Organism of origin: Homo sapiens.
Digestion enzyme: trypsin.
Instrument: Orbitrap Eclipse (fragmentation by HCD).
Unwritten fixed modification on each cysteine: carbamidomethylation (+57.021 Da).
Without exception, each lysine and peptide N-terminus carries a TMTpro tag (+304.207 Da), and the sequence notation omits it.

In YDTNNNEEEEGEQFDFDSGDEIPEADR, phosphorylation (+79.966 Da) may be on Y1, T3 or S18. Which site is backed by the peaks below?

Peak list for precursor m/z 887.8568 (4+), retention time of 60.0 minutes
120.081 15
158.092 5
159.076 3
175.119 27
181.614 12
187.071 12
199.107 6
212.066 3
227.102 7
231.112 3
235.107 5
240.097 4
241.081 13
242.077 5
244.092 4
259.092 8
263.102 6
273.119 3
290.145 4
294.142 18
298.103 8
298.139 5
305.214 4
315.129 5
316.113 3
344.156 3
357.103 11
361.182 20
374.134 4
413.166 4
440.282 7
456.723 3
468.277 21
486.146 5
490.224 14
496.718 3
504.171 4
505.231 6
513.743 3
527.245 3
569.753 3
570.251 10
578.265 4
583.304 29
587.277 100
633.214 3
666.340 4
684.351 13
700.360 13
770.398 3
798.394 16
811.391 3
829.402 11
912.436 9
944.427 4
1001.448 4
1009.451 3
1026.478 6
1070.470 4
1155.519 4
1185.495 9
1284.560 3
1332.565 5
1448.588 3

The modified site is S18, giving YDTNNNEEEEGEQFDFDS[+79.9663]GDEIPEADR. It is S18, and not T3, that fits b3 at 684.351, b4 at 798.394 and b5 at 912.436. ion(s): b1 at 468.277, b2 at 583.304 and b4 at 798.394 | fits: S18 | does not fit: Y1.

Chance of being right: 0.99
Annotated peaks: {"587.28": "y5", "583.30": "b2", "175.12": "y1", "468.28": "b1", "361.18": "y3", "294.14": "y5²⁺", "798.39": "b4", "120.08": "Imm-F", "490.22": "y4", "241.08": "int(EE-H2O)", "700.36": "y6", "684.35": "b3", "187.07": "int(EG)", "829.40": "y7", "570.25": "y5-NH3", "1185.50": "y11-H3PO4", "912.44": "b5", "259.09": "int(EE)", "298.10": "int(EEG-H2O)", "227.10": "int(PE)", "440.28": "a1", "1026.48": "b6", "263.10": "int(FD)", "199.11": "int(PE-CO)", "315.13": "int(GEQ)", "235.11": "int(FD-CO)", "158.09": "y1-NH3", "1332.57": "y12-H3PO4", "298.14": "int(PEA)", "1001.45": "y9", "290.15": "y2", "1155.52": "b7", "1070.47": "y10-H3PO4", "413.17": "int(PEAD)", "666.34": "b3-H2O", "944.43": "y8", "305.21": "whole tag", "244.09": "int(NE)", "1284.56": "b8", "344.16": "y3-NH3", "1009.45": "b6-NH3", "159.08": "int(EG-CO)", "811.39": "y7-H2O", "770.40": "a4", "273.12": "y2-NH3", "316.11": "int(EEG)"}